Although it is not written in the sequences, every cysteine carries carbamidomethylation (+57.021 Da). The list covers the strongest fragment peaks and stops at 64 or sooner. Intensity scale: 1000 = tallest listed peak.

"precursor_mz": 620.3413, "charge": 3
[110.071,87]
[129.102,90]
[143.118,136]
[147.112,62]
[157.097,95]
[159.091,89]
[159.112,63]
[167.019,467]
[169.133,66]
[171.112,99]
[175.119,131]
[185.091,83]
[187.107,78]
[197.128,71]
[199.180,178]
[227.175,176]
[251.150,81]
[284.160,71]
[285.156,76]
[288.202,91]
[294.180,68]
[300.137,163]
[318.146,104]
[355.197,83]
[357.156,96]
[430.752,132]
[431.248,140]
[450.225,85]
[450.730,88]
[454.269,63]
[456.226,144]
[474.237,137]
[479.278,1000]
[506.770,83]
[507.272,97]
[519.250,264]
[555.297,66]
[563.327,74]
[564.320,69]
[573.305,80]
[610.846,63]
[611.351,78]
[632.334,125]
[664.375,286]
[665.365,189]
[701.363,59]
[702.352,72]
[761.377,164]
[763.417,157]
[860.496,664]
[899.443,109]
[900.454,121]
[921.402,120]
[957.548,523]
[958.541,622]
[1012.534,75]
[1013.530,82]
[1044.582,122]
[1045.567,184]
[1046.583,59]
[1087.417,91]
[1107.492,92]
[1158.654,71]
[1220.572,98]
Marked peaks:
175.119  y(1)+ +R
288.202  y(2)+ +L
563.327  y(4)+ +FQ
664.375  y(5)+ +T
860.496  y(7)+ +PV
430.752  y(7)++
957.548  y(8)+ +P
479.278  y(8)++
1044.582  y(9)+ +S
187.107  b(2)+ +VS
318.146  b(3)+ +M
474.237  b(5)+ +VG
573.305  b(6)+ +V
702.352  b(7)+ +Q[+0.9840]
300.137  b(3)-H2O+
456.226  b(5)-H2O+
555.297  b(6)-H2O+
159.112  a(2)+
129.102  internal VG-CO
157.097  internal VG
169.133  internal PV-CO
185.091  internal SP
197.128  internal PV
294.180  internal PPV
Peptide: VSMVGVQ[+0.9840]LSPPVTFQLR
Estimated probability: 0.80
Close rivals: VSMVGVQLSPPVTFQLR via the M+1 peak (confidence 0.15)
Protein match: Nucleoplasmin-2 (NPM2, Q86SE8); Residues: 91-107; Organism: Homo sapiens; Measured neutral mass: 1858.002 Da

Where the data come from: The sample analysed here came from Homo sapiens. The method of fragmentation was HCD.